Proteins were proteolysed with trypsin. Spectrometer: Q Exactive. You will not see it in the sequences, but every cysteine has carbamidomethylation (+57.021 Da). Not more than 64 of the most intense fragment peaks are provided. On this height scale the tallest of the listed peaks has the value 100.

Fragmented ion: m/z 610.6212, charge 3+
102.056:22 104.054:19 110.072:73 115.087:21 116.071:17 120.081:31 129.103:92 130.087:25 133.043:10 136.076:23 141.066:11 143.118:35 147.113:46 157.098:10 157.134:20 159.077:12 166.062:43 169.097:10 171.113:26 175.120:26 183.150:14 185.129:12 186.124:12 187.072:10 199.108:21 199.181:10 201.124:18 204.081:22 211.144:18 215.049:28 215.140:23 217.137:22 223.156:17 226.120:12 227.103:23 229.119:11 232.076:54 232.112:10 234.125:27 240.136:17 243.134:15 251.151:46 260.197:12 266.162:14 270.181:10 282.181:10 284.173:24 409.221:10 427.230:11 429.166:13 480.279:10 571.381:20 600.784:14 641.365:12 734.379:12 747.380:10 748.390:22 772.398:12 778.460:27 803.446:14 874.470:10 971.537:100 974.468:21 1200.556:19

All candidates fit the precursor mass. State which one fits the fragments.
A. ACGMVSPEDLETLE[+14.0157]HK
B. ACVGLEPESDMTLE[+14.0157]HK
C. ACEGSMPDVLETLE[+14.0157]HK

Answer: B
Number of matched b and y ions: 5 for A, 9 for B and 5 for C.

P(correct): 90%
Explained peaks: {"immonium E": 102.056, "immonium M": 104.054, "immonium H": 110.072, "y1-H2O+": 129.103, "y1-NH3+": 130.087, "immonium C(cam)": 133.043, "y1+": 147.113, "a2+": 204.081, "b2+": 232.076, "y2-H2O+": 266.162, "int(VGL)": 270.181, "y2+": 284.173, "y3-H2O+": 409.221, "y3+": 427.230, "int(PESD)": 429.166, "y10++": 600.784, "y5+": 641.365, "y6+": 772.398, "y8+": 974.468, "y10+": 1200.556}